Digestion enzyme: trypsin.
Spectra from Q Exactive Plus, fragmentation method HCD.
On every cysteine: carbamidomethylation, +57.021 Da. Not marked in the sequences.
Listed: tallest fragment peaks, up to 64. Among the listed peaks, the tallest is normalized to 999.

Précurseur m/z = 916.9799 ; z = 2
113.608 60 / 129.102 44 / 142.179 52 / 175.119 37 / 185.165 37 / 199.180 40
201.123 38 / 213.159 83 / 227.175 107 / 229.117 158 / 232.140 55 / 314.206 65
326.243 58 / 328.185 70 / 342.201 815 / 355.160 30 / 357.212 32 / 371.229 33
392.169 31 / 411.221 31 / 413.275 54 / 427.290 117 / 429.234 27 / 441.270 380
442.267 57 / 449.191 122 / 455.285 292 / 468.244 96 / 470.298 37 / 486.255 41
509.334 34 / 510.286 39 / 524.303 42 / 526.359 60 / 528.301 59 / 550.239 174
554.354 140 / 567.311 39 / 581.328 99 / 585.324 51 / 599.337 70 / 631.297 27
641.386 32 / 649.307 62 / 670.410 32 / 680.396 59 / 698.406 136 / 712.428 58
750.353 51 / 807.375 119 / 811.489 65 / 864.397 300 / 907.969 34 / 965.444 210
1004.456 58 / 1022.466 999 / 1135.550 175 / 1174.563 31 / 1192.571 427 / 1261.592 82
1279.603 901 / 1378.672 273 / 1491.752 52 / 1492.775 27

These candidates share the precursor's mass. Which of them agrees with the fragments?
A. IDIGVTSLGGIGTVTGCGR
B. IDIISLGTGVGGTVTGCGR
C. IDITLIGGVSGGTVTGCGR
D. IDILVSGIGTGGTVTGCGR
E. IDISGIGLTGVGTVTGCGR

Result: D, IDILVSGIGTGGTVTGCGR. Number of matched b and y ions: 12 for A, 15 for B, 12 for C, 23 for D and 14 for E.

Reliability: 99%
Peak annotations:
  175.119 y1
  185.165 int(LV-CO)
  199.180 int(IL-CO)
  201.123 a2
  213.159 int(LV)
  227.175 int(IL)
  229.117 b2
  232.140 y2
  314.206 a3
  326.243 int(ILV)
  342.201 b3
  357.212 int(LVSG)
  392.169 y3
  413.275 int(ILVS)
  427.290 a4
  441.270 int(DILV)
  449.191 y4
  455.285 b4
  526.359 a5
  550.239 y5
  554.354 b5
  631.297 y6-H2O
  641.386 b6
  649.307 y6
  670.410 a7
  680.396 b7-H2O
  698.406 b7
  750.353 y7
  807.375 y8
  811.489 b8
  864.397 y9
  907.969 p-H2O++
  965.444 y10
  1004.456 y11-H2O
  1022.466 y11
  1135.550 y12
  1174.563 y13-H2O
  1192.571 y13
  1261.592 y14-H2O
  1279.603 y14
  1378.672 y15
  1491.752 y16